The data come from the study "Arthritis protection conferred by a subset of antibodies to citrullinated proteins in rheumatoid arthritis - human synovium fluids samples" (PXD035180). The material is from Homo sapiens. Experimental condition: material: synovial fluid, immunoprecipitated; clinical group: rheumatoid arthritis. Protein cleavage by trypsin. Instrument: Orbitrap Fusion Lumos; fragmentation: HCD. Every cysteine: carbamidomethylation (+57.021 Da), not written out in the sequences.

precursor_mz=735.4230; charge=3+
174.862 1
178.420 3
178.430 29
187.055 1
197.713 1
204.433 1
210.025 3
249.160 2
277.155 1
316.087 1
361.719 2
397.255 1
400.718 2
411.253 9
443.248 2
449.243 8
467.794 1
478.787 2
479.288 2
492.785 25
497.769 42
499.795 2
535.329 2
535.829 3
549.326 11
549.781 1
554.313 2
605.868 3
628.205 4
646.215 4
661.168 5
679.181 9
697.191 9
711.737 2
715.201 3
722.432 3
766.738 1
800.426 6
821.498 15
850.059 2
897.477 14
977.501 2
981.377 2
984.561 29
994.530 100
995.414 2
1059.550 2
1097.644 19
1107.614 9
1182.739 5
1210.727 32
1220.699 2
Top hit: GLVRAPQVYILPPPAEQLSR, strong
Mods: none
Chemical formula: C101H166N28O27
Error: -0.3 ppm
Matched intensity: 77%
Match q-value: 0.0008
Order not fixed by the main ion series: G1-A5, P6-Q7, P14-R20
Explained peaks:
b5^2 249.160
internal YI 277.155
b7^2 361.719
y7^2 400.718
b8^2 411.253
y8^2 449.243
b9^2 492.785
y9^2 497.769
b10^2 549.326
y10^2 554.313
b11^2 605.868
b7 722.432
y7 800.426
b8 821.498
y8 897.477
y9-NH3 977.501
b9 984.561
y9 994.530
b10 1097.644
y10 1107.614
a11 1182.739
b11 1210.727
y11 1220.699